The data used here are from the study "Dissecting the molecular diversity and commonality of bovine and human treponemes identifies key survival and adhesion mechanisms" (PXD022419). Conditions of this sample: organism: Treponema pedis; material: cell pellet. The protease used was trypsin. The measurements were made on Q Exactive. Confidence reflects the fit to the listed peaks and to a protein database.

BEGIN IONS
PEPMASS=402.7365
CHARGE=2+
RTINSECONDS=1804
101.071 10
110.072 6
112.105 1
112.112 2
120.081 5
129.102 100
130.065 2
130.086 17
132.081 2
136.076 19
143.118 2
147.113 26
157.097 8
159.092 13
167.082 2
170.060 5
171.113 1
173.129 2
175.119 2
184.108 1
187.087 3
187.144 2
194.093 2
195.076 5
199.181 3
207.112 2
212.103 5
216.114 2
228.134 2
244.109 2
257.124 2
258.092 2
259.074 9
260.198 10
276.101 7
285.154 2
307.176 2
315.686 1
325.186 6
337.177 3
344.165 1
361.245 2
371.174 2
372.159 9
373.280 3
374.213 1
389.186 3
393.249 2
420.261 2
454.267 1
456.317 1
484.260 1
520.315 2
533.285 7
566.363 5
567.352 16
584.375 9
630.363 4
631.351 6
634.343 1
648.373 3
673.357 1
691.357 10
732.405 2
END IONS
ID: GVQM[+15.9949]LIK
Match confidence: confident, 99%
Modifications: oxidation on M4 | Chemical formula: C35H65N9O10S | Mass error: +1.2 ppm | Share of listed intensity explained: 53% | Bonds covered: 5 of 6 | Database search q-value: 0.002 | Protein match: Betaine reductase complex component B subunitgamma (TPE_0062, S5ZRD6) | Protein positions: 189-195
Peak labels:
101.071 → imm(Q)
129.102 → a2
130.086 → y1-NH3
147.113 → y1
157.097 → b2
228.134 → VQ internal
260.198 → y2
276.101 → QM[+15.9949] internal
285.154 → b3
373.280 → y3
374.213 → M[+15.9949]LI internal
389.186 → QM[+15.9949]L internal
456.317 → y4-CH4SO
520.315 → y4
584.375 → y5-CH4SO
631.351 → y5-NH3
648.373 → y5